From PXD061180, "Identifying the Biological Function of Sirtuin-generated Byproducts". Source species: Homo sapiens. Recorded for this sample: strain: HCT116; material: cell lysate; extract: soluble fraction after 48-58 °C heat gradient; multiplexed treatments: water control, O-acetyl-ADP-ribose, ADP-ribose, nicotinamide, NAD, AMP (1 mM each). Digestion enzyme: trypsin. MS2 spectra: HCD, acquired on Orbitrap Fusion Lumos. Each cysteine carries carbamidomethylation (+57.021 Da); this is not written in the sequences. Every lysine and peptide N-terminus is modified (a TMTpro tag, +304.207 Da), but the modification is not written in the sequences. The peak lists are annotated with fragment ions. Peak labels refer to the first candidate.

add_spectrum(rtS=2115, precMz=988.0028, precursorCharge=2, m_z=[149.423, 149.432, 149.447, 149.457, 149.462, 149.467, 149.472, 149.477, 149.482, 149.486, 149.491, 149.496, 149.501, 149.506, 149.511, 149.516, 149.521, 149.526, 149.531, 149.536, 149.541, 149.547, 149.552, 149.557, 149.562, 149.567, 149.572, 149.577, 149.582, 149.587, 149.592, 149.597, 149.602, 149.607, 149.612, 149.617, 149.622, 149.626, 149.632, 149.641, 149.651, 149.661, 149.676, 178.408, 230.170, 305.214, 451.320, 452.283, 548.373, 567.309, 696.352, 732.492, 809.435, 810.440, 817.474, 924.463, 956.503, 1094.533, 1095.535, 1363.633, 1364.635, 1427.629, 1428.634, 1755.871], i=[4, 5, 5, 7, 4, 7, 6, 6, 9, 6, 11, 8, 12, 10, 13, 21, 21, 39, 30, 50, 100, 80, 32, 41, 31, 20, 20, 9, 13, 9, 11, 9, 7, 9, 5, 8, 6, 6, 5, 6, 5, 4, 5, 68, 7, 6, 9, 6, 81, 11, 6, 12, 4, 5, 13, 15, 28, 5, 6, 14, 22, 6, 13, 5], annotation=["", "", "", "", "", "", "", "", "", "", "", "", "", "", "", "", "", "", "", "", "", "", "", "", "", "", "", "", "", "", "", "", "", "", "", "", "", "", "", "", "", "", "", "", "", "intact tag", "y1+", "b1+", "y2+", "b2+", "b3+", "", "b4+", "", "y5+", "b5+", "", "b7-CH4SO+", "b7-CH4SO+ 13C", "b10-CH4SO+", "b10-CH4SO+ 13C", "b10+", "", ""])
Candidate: FDELDM(ox)SPGDPK
Assignment confidence: fairly high, 90%
Modified residues: oxidation on M6
Molecular formula: C74[13C]14H137N15[15N]4O29S
Monoisotopic mass: 1973.9901 Da
Precursor error: +0.5 ppm
Bond coverage: 8 of 11
Protein: TBC1 domain family member 10A (TBC1D10A, Q9BXI6)
Species: Homo sapiens